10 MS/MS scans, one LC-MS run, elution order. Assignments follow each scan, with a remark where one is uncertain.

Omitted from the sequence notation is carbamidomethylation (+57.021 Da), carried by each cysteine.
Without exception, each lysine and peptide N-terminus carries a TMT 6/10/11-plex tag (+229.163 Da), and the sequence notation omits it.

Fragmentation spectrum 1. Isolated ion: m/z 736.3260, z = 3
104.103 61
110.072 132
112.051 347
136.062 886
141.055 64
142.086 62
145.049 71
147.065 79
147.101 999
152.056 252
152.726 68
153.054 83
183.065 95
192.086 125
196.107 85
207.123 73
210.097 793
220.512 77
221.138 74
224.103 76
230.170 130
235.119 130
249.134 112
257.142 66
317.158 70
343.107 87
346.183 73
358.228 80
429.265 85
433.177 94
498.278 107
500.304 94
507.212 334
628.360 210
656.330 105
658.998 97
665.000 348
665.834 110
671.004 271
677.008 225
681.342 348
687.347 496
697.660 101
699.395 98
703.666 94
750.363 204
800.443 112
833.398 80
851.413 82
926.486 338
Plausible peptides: none found

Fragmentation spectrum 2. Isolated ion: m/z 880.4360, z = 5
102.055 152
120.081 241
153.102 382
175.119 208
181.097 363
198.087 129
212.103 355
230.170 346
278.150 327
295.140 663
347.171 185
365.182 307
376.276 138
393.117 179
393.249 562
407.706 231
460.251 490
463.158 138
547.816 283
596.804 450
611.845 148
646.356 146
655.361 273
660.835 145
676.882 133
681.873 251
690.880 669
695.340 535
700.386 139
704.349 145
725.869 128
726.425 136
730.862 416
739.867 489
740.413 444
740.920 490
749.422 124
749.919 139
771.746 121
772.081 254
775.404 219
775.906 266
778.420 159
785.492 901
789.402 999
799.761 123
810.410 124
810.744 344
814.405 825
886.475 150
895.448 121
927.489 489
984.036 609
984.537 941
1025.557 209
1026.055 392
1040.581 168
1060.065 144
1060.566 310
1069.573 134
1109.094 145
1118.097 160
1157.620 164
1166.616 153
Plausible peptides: no confident match

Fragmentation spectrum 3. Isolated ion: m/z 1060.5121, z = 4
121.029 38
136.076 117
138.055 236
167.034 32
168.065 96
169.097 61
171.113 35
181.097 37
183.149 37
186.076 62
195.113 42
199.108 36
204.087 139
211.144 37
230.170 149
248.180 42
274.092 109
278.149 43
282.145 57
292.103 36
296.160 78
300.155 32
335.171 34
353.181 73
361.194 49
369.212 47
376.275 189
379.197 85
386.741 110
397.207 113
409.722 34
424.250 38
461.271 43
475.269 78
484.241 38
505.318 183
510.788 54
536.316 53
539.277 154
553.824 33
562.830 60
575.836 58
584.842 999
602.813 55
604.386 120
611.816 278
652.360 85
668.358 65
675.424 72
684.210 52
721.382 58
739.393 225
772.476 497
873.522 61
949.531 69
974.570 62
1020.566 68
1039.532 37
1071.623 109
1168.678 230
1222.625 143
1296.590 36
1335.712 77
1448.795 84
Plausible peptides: no confident match

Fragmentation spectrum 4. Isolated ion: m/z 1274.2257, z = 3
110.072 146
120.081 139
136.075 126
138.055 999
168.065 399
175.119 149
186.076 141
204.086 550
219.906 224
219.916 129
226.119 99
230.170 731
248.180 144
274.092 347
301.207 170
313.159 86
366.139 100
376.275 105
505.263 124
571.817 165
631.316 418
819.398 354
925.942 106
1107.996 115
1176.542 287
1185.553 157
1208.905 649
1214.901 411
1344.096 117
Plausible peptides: not identified

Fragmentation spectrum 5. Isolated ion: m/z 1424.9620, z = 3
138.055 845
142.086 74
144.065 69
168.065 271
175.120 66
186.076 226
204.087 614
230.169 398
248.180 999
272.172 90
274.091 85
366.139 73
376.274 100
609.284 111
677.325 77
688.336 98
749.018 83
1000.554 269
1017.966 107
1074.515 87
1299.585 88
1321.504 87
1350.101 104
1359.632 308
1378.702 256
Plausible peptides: none found

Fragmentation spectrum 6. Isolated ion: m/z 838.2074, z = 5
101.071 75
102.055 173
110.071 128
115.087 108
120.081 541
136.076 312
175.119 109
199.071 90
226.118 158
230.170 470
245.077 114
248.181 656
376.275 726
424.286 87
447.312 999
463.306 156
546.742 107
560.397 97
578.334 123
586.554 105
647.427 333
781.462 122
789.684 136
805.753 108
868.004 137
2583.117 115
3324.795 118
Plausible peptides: none found

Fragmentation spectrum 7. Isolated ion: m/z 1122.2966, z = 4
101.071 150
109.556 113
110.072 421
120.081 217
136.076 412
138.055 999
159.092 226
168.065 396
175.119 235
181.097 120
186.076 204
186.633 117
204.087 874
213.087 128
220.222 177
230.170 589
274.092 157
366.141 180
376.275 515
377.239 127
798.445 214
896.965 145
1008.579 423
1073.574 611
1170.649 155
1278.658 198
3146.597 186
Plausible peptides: no peptide assigned

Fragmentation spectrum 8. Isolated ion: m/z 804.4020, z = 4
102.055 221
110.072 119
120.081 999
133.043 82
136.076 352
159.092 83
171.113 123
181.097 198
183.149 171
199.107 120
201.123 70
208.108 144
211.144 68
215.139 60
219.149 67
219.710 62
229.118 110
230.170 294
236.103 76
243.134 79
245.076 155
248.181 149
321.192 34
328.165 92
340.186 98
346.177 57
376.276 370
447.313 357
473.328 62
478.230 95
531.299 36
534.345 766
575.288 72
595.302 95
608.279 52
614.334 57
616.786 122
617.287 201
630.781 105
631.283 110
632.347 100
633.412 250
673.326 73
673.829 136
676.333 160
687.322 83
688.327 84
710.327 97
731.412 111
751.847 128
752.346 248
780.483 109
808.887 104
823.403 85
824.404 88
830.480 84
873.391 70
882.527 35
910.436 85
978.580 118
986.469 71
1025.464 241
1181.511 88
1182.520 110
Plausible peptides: unassigned

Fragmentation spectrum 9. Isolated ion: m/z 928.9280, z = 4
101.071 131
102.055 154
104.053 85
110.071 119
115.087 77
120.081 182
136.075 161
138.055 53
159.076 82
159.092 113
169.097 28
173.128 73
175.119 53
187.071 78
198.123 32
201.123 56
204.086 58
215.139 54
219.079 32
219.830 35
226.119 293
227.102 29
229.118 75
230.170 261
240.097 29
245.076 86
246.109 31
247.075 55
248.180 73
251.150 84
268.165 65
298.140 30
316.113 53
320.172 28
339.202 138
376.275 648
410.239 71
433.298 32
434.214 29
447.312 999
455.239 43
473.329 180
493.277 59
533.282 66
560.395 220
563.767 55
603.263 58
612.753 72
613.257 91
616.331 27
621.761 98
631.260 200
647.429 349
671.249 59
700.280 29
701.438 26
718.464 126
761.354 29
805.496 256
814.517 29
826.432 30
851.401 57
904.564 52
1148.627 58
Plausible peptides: no peptide assigned

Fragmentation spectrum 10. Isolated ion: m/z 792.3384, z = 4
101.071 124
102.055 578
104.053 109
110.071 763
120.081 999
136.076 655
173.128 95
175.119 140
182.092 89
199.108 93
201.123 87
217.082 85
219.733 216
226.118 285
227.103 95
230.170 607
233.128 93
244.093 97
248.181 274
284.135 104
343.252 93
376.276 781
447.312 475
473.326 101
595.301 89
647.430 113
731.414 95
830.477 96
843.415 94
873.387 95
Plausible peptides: not identified

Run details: The sample was sourced from Mus musculus. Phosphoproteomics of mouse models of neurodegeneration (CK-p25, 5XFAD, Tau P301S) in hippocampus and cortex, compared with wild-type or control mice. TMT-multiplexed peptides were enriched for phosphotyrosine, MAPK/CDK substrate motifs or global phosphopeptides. Proteins were proteolysed with trypsin. How were the ions fragmented? By HCD.